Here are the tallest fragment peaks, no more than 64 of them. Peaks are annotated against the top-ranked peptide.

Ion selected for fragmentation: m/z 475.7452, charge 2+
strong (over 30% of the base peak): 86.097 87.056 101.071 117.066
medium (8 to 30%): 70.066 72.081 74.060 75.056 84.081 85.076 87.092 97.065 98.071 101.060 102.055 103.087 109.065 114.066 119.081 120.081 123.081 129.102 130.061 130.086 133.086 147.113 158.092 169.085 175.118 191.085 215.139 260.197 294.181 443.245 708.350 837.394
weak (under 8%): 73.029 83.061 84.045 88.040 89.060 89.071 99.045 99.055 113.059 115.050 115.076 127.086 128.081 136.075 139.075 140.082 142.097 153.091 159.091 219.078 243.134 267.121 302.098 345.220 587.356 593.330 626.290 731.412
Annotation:
| m/z | ion |
|---|---|
| 147.113 | y1 |
| 294.181 | y2 |
| 593.330 | y5 |
| 708.350 | y6 |
| 837.394 | y7 |
| 243.134 | b2 |
| 129.102 | y1-H2O |
| 130.086 | y1-NH3 |
| 215.139 | a2 |
| 302.098 | internal DEG |
| 84.045 | E-H2O immonium |
| 84.081 | K-NH3 immonium |
| 86.097 | L/I immonium |
| 88.040 | D immonium |
| 102.055 | E immonium |
| 120.081 | F immonium |
Peptide call: LEDEGLFK, 98%
Modified residues: none
Chemical formula: C43H67N9O15
Calculated mass: 949.4757 Da
Precursor error: +0.2 ppm
Matched intensity: 34%
Bonds covered: 5 of 7
Source protein: Sucrose phosphatase-like domain-containing protein (CHLRE_06g283400v5, A0A2K3DPW2)
Protein positions: 76-83
Precursor neutral mass: 949.476 Da
Residues the ladder does not order: E4-L6

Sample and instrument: Material from Chlamydomonas reinhardtii was analysed. Sample conditions: material: soluble secretome of mating gametes; extract: SDS-PAGE gel slice, tryptic digest. The protein sample was treated with trypsin for digestion. The spectra were recorded on Orbitrap Fusion.